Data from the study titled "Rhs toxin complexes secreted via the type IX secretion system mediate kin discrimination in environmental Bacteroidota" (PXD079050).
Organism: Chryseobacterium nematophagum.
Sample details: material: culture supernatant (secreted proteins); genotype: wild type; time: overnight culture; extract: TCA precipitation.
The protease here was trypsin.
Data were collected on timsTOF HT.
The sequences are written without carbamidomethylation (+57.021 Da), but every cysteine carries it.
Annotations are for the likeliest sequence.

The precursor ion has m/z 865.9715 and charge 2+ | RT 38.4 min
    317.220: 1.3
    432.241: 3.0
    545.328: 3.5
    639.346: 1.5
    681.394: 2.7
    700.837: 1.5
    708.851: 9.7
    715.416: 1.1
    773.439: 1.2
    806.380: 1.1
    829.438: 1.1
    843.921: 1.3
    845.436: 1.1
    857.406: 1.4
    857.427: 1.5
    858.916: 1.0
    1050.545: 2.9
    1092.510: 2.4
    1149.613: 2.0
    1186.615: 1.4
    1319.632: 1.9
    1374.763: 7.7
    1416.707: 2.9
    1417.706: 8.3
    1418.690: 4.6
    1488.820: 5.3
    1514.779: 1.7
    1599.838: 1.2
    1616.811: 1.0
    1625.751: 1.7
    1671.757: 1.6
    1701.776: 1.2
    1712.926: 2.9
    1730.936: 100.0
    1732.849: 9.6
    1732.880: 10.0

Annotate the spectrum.
317.220 = y3 +GLK; 432.241 = y4 +N[+0.9840]; 545.328 = y5 +I; 773.439 = y7 +LD; 1050.545 = y9 +YN; 1149.613 = y10 +V; 639.346 = y11^2+ +K; 1374.763 = y12 +P; 1488.820 = y13 +N; 681.394 = b6; 1186.615 = b10; 1599.838 = y14-H2O; 1730.936 = precursor

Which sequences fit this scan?
IENPKVYNLDIN[+0.9840]GLK - confident, 98%

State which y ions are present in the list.
y3, y4, y5, y7, y9, y10, y11, y12 and y13.